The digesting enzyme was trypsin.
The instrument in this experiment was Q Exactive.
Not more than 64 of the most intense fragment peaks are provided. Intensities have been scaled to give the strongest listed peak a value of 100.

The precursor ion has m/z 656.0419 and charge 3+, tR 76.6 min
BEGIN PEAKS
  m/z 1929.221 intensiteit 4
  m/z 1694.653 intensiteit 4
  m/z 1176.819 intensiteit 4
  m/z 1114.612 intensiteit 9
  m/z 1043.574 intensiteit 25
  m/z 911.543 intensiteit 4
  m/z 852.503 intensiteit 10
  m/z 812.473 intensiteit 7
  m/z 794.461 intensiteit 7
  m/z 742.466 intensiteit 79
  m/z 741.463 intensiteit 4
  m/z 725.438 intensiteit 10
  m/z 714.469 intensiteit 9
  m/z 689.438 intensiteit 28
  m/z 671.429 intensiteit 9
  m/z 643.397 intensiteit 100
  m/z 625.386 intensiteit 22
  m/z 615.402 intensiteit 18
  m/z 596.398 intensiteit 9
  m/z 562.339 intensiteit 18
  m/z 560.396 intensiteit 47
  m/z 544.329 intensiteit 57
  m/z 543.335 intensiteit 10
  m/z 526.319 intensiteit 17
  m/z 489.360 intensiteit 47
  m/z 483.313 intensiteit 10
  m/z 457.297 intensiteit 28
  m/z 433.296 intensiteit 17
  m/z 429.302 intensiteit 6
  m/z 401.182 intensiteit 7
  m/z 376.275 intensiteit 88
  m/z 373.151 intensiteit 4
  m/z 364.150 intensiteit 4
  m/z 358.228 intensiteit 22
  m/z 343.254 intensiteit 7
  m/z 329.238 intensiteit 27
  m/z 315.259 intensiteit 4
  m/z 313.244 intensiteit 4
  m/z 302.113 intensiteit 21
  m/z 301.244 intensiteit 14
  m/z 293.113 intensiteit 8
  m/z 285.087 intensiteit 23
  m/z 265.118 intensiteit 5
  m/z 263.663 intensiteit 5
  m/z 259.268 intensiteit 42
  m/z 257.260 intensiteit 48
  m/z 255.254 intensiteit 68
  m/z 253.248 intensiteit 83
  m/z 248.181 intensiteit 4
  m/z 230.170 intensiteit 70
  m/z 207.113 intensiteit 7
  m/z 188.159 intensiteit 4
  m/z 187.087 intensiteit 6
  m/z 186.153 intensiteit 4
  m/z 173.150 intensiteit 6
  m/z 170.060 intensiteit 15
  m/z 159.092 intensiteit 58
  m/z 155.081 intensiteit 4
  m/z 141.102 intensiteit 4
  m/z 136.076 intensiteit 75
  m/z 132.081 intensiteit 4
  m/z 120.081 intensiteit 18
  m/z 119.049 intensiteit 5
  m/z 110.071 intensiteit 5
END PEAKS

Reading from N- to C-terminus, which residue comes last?
That is lysine (K).

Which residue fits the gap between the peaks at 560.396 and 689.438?
The gap is 129.042, which matches glutamate (E), residue mass 129.043.

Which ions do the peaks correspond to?
136.08 -> immonium Y; 159.09 -> immonium W; 230.17 -> whole tag; 265.12 -> internal-YE-CO; 293.11 -> internal-YE; 302.11 -> internal-WD; 358.23 -> b1; 364.15 -> internal-AYE; 373.15 -> internal-WDA; 376.28 -> y1; 401.18 -> internal-VWD; 429.30 -> a2; 457.30 -> b2; 489.36 -> y2; 526.32 -> b3-H2O; 544.33 -> b3; 560.40 -> y3; 615.40 -> a4; 625.39 -> b4-H2O; 643.40 -> b4; 671.43 -> y4-H2O; 689.44 -> y4; 714.47 -> a5; 725.44 -> b5-NH3; 742.47 -> b5; 852.50 -> y5; 1043.57 -> b7; 1114.61 -> b8

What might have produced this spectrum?
(+229.16)-QVSVVWDAYEALK(+229.16) - near certain

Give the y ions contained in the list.
y1, y2, y3, y4 and y5.

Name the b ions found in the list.
b1, b2, b3, b4, b5, b7 and b8.